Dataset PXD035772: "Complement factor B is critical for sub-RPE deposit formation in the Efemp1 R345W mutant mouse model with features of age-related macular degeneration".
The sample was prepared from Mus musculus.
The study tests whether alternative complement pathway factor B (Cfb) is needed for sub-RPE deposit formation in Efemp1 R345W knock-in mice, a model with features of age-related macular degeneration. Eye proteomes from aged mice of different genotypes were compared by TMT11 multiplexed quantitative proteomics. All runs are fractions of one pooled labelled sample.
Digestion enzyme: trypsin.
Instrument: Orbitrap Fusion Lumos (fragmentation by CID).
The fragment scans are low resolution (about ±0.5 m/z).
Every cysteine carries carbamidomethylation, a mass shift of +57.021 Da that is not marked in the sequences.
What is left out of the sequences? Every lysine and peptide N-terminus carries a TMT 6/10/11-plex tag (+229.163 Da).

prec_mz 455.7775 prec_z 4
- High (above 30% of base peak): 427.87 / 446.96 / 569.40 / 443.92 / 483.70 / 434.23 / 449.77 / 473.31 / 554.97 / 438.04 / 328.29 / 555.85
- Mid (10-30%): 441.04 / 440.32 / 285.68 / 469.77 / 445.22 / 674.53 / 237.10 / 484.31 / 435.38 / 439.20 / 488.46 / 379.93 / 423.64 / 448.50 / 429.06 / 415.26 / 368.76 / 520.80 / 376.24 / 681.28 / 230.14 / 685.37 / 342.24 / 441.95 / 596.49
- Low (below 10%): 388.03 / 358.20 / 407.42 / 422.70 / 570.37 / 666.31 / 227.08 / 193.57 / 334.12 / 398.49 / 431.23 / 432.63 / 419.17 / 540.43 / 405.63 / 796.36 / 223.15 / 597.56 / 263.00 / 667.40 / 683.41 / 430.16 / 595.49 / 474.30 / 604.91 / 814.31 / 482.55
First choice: RSPLPGEPQRPK
How sure: high, 99%
Modified residues: only the fixed ones
Chemical formula: C75[13C]8H140N22[15N]2O21
Calculated mass: 1819.0834 Da
Error: -1.4 ppm
Matched intensity: 35%
Protein's organism: Mus musculus
Neutral mass: 1819.081 Da
Order not fixed by the main ion series: S2-P3, P8-Q9, R10-P11
Labelled peaks:
b1²⁺: 193.57
b2²⁺ or y2²⁺: 237.10
b3²⁺: 285.68
a1 or y1-H2O: 358.20
y1: 376.24
b6²⁺: 419.17
y5²⁺: 427.87
a2: 445.22
y2 or b2: 473.31
b7²⁺: 483.70
y7²⁺: 520.80
y8²⁺: 569.40
b9²⁺: 596.49
y10²⁺ or b10²⁺: 674.53
b4: 683.41